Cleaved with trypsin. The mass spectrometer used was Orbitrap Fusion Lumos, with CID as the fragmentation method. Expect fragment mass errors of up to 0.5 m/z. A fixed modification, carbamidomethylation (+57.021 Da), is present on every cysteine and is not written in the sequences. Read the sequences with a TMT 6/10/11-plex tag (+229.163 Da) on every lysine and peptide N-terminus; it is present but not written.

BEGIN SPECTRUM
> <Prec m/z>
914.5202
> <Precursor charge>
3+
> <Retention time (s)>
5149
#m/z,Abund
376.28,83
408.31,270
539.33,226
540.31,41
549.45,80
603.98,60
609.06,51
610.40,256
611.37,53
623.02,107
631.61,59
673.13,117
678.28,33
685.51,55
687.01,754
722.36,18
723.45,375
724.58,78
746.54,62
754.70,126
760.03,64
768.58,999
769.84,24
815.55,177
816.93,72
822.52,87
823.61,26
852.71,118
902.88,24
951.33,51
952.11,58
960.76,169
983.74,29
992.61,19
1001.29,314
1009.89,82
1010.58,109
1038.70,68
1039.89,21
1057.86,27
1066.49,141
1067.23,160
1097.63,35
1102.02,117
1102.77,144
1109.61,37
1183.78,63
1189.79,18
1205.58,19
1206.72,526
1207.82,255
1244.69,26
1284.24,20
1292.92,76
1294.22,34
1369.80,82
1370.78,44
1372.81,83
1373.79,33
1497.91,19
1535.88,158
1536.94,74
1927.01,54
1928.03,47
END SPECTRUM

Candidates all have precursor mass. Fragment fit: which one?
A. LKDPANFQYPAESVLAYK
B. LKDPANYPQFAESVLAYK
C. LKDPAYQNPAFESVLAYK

Answer: A, LKDPANFQYPAESVLAYK.

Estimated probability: 99%
Peak identities:
y1: 376.28
b3²⁺: 408.31
y2: 539.33
y2 13C: 540.31
b6²⁺: 549.45
y9²⁺: 603.98
y3: 610.40
y3 13C: 611.37
b7²⁺: 623.02
y10²⁺: 685.51
b8²⁺: 687.01
y4: 723.45
y4 13C: 724.58
b9²⁺: 768.58
b3: 815.55
b10²⁺: 816.93
y5: 822.52
y5 13C: 823.61
b11²⁺: 852.71
b13²⁺: 960.76
b5: 983.74
b14-H2O²⁺: 1001.29
b14²⁺: 1009.89
y7: 1038.70
y7 13C: 1039.89
b15²⁺: 1066.49
b6: 1097.63
b16²⁺: 1102.02
y8: 1109.61
b17²⁺: 1183.78
y9: 1206.72
y9 13C: 1207.82
b7: 1244.69
y10: 1369.80
y10 13C: 1370.78
b8: 1372.81
b8 13C: 1373.79
y11: 1497.91
b9: 1535.88
b9 13C: 1536.94
y15: 1927.01
y15 13C: 1928.03